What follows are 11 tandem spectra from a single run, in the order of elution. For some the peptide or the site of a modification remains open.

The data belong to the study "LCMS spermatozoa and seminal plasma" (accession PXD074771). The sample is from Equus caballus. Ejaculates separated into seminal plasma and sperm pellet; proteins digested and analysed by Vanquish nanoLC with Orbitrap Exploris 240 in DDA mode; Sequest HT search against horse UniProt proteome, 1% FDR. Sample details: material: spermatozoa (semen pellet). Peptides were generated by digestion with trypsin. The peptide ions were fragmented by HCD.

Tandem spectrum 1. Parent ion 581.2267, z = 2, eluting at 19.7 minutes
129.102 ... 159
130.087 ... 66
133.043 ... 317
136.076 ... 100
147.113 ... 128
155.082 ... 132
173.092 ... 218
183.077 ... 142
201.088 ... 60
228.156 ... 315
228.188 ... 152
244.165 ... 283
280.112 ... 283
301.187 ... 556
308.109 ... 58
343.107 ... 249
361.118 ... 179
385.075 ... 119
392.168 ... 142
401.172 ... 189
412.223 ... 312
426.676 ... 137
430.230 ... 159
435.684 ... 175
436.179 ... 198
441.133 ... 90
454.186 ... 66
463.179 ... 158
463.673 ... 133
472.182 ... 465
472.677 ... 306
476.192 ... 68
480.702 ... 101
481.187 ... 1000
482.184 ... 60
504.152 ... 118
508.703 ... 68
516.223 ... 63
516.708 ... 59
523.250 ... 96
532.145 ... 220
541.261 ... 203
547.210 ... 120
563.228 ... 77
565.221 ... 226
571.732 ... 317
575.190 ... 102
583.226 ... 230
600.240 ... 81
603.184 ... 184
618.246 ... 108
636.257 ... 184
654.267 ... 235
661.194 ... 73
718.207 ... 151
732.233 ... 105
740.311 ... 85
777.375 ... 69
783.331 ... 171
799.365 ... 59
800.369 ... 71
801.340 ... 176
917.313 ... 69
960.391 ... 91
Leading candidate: EAC[Carbamidomethyl]FAEEGPK with an aluminium ion in place of three protons (+23.958 Da) (unlocalised)
Chance of being right: 0.90
Fragment matches:
- 147.113: y1
- 244.165: y2
- 301.187: y3
- 430.230: y4
- 583.226: y5
- 654.267: y6
- 801.340: y7
- 401.172: y7²⁺
- 481.187: y8²⁺
- 516.708: y9²⁺
- 201.088: b2
- 361.118: b3
- 732.233: b6
- 129.102: y1-H2O
- 130.087: y1-NH3
- 412.223: y4-H2O
- 565.221: y5-H2O
- 636.257: y6-H2O
- 783.331: y7-H2O
- 392.168: y7-H2O²⁺
- 472.182: y8-H2O²⁺
- 472.677: y8-NH3²⁺
- 183.077: b2-H2O
- 343.107: b3-H2O
- 173.092: a2
- 155.082: int. GP
- 280.112: int. C[Carbamidomethyl]F-CO
- 308.109: int. C[Carbamidomethyl]F
- 532.145: int. C[Carbamidomethyl]FAE[Cation:Al]
- 133.043: imm C(cam)

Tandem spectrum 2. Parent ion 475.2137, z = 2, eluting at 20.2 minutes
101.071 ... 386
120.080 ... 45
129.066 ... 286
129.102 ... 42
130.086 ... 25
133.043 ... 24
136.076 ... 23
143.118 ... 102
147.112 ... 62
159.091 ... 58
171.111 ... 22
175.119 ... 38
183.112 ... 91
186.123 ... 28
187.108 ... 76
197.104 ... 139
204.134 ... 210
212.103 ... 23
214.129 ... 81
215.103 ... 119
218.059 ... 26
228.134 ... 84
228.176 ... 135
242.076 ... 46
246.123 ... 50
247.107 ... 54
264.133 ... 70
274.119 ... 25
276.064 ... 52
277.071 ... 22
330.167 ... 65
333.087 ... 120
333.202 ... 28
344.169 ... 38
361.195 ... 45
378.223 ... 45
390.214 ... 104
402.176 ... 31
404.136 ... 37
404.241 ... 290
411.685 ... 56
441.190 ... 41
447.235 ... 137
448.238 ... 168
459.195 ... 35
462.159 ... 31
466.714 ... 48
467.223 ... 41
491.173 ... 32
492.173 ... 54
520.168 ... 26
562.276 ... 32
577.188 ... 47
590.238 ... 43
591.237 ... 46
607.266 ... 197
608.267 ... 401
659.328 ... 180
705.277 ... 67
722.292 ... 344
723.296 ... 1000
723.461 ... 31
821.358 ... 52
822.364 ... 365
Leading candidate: GAVDC[Carbamidomethyl]GWGK
Chance of being right: 0.99
Bond coverage: 7 of 8
Fragment matches:
- 147.112: y1
- 204.134: y2
- 390.214: y3
- 447.235: y4
- 607.266: y5
- 722.292: y6
- 821.358: y7
- 129.066: b2
- 228.134: b3
- 129.102: y1-H2O
- 130.086: y1-NH3
- 186.123: y2-H2O
- 187.108: y2-NH3
- 590.238: y5-NH3
- 402.176: y7-H2O²⁺
- 101.071: a2
- 333.087: int. DC[Carbamidomethyl]G
- 404.136: int. C[Carbamidomethyl]GW
- 133.043: imm C(cam)
- 159.091: imm W

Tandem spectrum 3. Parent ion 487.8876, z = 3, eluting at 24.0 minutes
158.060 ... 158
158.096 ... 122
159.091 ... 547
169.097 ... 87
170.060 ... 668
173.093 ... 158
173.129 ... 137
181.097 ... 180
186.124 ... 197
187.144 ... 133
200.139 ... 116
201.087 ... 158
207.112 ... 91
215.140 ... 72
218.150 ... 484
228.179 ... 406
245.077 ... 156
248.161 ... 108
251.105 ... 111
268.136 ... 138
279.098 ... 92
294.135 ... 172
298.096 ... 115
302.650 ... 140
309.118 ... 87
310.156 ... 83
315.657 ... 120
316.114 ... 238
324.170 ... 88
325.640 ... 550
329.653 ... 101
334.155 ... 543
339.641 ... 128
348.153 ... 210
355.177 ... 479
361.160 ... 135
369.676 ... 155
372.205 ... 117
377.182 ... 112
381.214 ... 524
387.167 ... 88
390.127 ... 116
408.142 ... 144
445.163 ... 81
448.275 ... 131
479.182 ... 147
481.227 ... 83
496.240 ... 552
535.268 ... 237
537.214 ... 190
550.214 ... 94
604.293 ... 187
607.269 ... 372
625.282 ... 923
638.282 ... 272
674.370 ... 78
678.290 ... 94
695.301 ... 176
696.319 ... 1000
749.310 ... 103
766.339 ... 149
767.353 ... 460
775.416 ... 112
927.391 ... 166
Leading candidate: WK[Carbamidomethyl]YC[Carbamidomethyl]AAEDYAK
Chance of being right: 0.75
Fragment matches:
- 218.150: y2
- 381.214: y3
- 496.240: y4
- 625.282: y5
- 696.319: y6
- 767.353: y7
- 927.391: y8
- 638.282: y10²⁺
- 372.205: b2
- 535.268: b3
- 268.136: b3²⁺
- 695.301: b4
- 348.153: b4²⁺
- 766.339: b5
- 200.139: y2-H2O
- 607.269: y5-H2O
- 537.214: y9-NH3²⁺
- 355.177: b2-NH3
- 339.641: b4-NH3²⁺
- 749.310: b5-NH3
- 173.093: int. AE-CO
- 201.087: int. AE
- 245.077: int. ED
- 251.105: int. DY-CO
- 279.098: int. DY
- 316.114: int. AED
- 390.127: int. EDY-H2O
- 408.142: int. EDY
- 159.091: imm W

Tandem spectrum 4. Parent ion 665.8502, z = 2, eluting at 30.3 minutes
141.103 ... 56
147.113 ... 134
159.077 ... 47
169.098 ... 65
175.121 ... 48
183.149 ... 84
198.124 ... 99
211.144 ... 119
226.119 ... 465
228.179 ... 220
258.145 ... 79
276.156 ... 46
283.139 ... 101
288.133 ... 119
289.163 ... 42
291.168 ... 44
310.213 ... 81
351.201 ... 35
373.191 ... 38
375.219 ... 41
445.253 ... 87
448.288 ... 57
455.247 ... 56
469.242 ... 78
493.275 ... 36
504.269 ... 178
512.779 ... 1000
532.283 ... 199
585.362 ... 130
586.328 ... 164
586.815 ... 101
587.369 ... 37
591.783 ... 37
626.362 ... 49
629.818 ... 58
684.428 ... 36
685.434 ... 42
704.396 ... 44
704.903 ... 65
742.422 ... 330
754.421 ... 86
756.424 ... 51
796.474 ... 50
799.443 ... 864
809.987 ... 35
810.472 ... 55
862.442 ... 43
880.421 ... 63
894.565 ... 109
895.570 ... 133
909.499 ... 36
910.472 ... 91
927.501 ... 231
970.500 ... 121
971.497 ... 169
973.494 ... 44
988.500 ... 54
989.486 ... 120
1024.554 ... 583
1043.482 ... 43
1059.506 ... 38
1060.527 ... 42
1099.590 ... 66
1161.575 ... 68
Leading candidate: ASFPQGPISGVNR with an M+1 precursor
Chance of being right: 0.99
Bond coverage: 9 of 12
Fragment matches:
- 175.121: y1
- 289.163: y2
- 445.253: y4
- 532.283: y5
- 742.422: y7
- 799.443: y8
- 927.501: y9
- 1024.554: y10
- 512.779: y10²⁺
- 159.077: b2
- 909.499: y9-H2O
- 910.472: y9-NH3
- 455.247: y9-H2O²⁺
- 504.269: y10-NH3²⁺
- 288.133: b3-H2O
- 183.149: int. PI-CO
- 198.124: int. PQ-CO
- 211.144: int. PI
- 226.119: int. PQ
- 258.145: int. ISG
- 283.139: int. PQG
- 373.191: int. FPQ
- 493.275: int. PQGPI

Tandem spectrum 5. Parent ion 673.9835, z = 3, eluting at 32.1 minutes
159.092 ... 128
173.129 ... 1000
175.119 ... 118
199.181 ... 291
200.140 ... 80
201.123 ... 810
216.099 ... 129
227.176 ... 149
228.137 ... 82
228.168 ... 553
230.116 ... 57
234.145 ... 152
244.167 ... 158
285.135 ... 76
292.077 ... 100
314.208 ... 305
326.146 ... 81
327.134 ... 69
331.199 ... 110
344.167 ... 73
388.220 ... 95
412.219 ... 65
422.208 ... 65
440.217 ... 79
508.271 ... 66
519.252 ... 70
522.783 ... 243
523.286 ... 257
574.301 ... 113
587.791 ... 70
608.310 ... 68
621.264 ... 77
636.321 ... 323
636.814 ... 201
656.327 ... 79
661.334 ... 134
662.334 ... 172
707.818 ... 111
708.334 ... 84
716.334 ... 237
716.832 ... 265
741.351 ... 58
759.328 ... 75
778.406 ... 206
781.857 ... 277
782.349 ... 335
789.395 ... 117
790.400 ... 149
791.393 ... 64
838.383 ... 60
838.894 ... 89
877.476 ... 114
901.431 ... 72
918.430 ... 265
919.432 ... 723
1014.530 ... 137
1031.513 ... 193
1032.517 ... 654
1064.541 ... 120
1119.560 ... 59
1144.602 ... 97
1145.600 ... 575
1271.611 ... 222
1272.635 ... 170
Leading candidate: GATNIMC[Carbamidomethyl]PC[Carbamidomethyl]HVGLTC[Carbamidomethyl]ISK with an M+1 precursor
Chance of being right: 0.99
Bond coverage: 11 of 17
Fragment matches:
- 234.145: y2
- 608.310: y5
- 778.406: y7
- 877.476: y8
- 1014.530: y9
- 587.791: y10²⁺
- 1271.611: y11
- 636.321: y11²⁺
- 716.334: y12²⁺
- 781.857: y13²⁺
- 838.383: y14²⁺
- 230.116: b3
- 621.264: b11²⁺
- 707.818: y12-NH3²⁺
- 326.146: b4-H2O
- 327.134: b4-NH3
- 440.217: b5-NH3
- 716.832: y12²⁺+i

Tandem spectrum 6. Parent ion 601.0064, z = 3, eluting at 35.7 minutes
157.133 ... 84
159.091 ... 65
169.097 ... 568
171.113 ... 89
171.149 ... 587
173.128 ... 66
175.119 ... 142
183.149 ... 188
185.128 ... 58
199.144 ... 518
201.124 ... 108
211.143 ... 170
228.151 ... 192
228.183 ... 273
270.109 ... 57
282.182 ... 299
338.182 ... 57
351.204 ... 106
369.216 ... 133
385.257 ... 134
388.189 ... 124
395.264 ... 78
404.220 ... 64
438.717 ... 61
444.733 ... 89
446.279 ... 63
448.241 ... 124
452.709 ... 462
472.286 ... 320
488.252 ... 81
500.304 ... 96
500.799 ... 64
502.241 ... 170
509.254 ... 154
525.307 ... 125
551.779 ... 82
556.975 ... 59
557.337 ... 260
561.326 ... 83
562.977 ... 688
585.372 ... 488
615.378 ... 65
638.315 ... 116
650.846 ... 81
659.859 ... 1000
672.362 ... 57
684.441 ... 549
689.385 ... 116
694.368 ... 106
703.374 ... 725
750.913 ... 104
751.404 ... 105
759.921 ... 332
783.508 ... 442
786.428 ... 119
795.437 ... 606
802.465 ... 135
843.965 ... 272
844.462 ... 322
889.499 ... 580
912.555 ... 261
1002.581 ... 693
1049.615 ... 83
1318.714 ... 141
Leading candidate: IPALSPGDHEVVISPLR with an M+1 precursor
Chance of being right: 0.99
Bond coverage: 13 of 16
Fragment matches:
- 175.119: y1
- 385.257: y3
- 472.286: y4
- 585.372: y5
- 684.441: y6
- 783.508: y7
- 912.555: y8
- 1049.615: y9
- 525.307: y9²⁺
- 1318.714: y12
- 659.859: y12²⁺
- 703.374: y13²⁺
- 759.921: y14²⁺
- 795.437: y15²⁺
- 843.965: y16²⁺
- 562.977: y16³⁺
- 211.143: b2
- 282.182: b3
- 395.264: b4
- 751.404: b8
- 444.733: b9²⁺
- 509.254: b10²⁺
- 650.846: y12-H2O²⁺
- 694.368: y13-H2O²⁺
- 750.913: y14-H2O²⁺
- 786.428: y15-H2O²⁺
- 183.149: a2
- 157.133: int. AL-CO
- 169.097: int. PA
- 171.149: int. VV-CO
- 173.128: int. LS-CO
- 185.128: int. AL
- 199.144: int. VV
- 201.124: int. LS
- 270.109: int. PGD
- 369.216: int. PALS
- 844.462: y16²⁺+i

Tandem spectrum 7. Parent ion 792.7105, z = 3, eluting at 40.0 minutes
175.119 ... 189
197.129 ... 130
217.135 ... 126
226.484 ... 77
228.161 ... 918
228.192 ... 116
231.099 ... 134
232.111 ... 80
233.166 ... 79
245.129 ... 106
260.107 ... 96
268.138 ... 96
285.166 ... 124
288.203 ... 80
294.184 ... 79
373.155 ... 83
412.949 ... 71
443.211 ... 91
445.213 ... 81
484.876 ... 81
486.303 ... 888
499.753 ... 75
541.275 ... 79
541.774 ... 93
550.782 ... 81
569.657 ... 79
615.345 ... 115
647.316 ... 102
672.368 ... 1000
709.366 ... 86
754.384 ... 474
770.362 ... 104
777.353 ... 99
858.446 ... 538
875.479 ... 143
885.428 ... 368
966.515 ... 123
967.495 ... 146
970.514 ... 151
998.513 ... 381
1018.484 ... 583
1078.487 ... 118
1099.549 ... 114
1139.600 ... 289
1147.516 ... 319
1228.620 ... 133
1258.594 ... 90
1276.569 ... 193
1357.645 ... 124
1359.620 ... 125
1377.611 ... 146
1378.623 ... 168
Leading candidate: QRPSLGDMLTEEC[Carbamidomethyl]WGEPTIR with an M+1 precursor
Chance of being right: 0.99
Bond coverage: 13 of 19
Fragment matches:
- 175.119: y1
- 288.203: y2
- 486.303: y4
- 615.345: y5
- 672.368: y6
- 858.446: y7
- 1018.484: y8
- 1147.516: y9
- 1276.569: y10
- 1377.611: y11
- 285.166: b2
- 754.384: b7
- 885.428: b8
- 443.211: b8²⁺
- 998.513: b9
- 499.753: b9²⁺
- 1099.549: b10
- 1228.620: b11
- 1357.645: b12
- 1359.620: y11-H2O
- 268.138: b2-NH3
- 541.275: b10-H2O²⁺
- 541.774: b10-NH3²⁺
- 970.514: a9
- 217.135: int. ML-CO
- 231.099: int. TE
- 245.129: int. ML
- 1378.623: y11+i

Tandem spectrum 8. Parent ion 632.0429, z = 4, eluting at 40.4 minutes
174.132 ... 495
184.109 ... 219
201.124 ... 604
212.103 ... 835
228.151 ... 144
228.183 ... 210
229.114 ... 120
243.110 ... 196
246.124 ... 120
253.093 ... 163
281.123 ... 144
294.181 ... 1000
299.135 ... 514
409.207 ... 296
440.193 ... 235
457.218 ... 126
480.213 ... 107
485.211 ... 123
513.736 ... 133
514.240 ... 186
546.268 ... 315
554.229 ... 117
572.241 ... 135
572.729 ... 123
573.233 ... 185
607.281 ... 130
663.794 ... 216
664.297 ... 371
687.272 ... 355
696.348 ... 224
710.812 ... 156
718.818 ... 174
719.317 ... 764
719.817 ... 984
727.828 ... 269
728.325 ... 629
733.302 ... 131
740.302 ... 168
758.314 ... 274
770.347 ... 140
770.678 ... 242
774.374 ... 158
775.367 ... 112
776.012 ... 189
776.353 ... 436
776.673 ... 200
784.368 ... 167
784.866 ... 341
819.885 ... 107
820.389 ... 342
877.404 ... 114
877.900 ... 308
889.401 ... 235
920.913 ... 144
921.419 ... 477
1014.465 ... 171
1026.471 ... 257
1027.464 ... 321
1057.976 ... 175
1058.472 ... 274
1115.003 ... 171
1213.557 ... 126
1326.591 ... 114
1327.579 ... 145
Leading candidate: SIPNSWSDAIQNWHDEVHDFK
Chance of being right: 0.99
Bond coverage: 13 of 20
Fragment matches:
- 294.181: y2
- 409.207: y3
- 546.268: y4
- 774.374: y6
- 889.401: y7
- 1026.471: y8
- 513.736: y8²⁺
- 1326.591: y10
- 663.794: y10²⁺
- 727.828: y11²⁺
- 784.368: y12²⁺
- 819.885: y13²⁺
- 877.404: y14²⁺
- 920.913: y15²⁺
- 201.124: b2
- 718.818: y11-H2O²⁺
- 719.317: y11-NH3²⁺
- 775.367: y12-H2O²⁺
- 281.123: int. PNS-H2O
- 299.135: int. PNS
- 485.211: int. PNSW
- 687.272: int. PNSWSD
- 719.817: y11-NH3²⁺+i

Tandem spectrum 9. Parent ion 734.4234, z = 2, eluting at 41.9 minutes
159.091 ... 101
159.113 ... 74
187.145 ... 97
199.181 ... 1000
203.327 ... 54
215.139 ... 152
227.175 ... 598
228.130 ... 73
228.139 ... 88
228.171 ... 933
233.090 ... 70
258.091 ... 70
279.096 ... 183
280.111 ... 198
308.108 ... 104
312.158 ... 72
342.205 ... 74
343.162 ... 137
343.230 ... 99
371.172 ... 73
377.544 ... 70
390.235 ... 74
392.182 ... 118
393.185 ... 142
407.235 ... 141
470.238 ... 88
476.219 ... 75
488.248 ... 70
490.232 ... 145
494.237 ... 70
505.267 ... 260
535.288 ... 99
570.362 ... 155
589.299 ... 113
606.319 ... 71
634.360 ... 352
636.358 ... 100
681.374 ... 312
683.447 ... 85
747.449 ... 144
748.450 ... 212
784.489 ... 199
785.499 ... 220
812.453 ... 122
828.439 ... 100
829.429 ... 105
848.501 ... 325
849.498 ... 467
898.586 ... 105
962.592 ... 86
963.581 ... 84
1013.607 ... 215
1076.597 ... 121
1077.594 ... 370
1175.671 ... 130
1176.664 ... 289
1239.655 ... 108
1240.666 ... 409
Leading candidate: LLYDITIVQM[Oxidation]IK with an M+2 precursor
Chance of being right: 0.99
Bond coverage: 8 of 11
Fragment matches:
- 407.235: y3
- 535.288: y4
- 634.360: y5
- 747.449: y6
- 848.501: y7
- 1076.597: y9
- 1239.655: y10
- 227.175: b2
- 390.235: b3
- 505.267: b4
- 570.362: y5-CH4SO
- 683.447: y6-CH4SO
- 784.489: y7-CH4SO
- 1175.671: y10-CH4SO
- 199.181: a2
- 392.182: int. LYD
- 748.450: y6+i
- 785.499: y7-CH4SO+i
- 849.498: y7+i
- 1077.594: y9+i
- 1176.664: y10-CH4SO+i
- 1240.666: y10+i

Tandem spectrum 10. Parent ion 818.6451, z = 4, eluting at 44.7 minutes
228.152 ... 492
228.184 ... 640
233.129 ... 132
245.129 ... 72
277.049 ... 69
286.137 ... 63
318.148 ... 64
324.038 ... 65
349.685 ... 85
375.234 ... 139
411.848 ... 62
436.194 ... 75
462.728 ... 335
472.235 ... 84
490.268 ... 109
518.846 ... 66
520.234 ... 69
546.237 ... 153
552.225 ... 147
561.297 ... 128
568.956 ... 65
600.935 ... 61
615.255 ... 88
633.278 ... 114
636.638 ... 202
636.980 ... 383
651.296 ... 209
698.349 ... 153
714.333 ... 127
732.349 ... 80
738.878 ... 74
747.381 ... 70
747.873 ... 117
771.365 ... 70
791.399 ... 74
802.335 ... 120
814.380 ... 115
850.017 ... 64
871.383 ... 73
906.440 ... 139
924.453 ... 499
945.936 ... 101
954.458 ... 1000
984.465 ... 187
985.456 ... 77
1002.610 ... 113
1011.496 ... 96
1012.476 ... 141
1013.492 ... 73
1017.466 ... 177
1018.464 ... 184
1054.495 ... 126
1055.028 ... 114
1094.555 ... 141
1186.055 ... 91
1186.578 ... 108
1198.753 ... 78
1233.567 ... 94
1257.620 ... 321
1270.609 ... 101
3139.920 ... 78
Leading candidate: PYGPMSVGLDFSLPGMEHVYGIPEHADSLR
Chance of being right: 0.99
Bond coverage: 15 of 29
Fragment matches:
- 375.234: y3
- 490.268: y4
- 561.297: y5
- 698.349: y6
- 349.685: y6²⁺
- 924.453: y8
- 462.728: y8²⁺
- 1094.555: y10
- 1257.620: y11
- 747.381: y13²⁺
- 954.458: y17²⁺
- 636.638: y17³⁺
- 1054.495: y19²⁺
- 1270.609: y23²⁺
- 318.148: b3
- 546.237: b5
- 633.278: b6
- 732.349: b7
- 1017.466: b10
- 906.440: y8-H2O
- 738.878: y13-NH3²⁺
- 945.936: y17-NH3²⁺
- 615.255: b6-H2O
- 714.333: b7-H2O
- 1233.567: b12-H2O
- 233.129: a2
- 814.380: parent-NH3⁴⁺
- 286.137: int. GLD
- 552.225: int. PGMEH
- 1018.464: b10+i

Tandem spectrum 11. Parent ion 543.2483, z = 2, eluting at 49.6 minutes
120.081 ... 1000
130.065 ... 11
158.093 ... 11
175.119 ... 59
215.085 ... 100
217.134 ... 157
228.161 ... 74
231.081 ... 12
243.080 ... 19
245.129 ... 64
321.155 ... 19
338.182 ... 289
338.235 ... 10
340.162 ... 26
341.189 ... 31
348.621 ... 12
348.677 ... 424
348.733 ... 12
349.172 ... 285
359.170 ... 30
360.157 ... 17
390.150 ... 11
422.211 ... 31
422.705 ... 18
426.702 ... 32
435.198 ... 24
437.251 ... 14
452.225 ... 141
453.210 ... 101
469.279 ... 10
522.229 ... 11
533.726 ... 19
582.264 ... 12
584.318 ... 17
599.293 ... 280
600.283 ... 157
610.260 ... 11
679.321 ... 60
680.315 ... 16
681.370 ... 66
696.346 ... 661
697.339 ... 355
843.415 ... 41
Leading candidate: C[Pyro-carbamidomethyl]VFPFNYR
Chance of being right: 0.75
Fragment matches:
- 175.119: y1
- 338.182: y2
- 452.225: y3
- 599.293: y4
- 696.346: y5
- 348.677: y5²⁺
- 843.415: y6
- 422.211: y6²⁺
- 243.080: b2
- 390.150: b3
- 158.093: y1-NH3
- 321.155: y2-NH3
- 435.198: y3-NH3
- 582.264: y4-NH3
- 679.321: y5-NH3
- 340.162: y5-NH3²⁺
- 215.085: a2
- 217.134: int. FP-CO
- 245.129: int. FP
- 359.170: int. PFN
- 120.081: imm F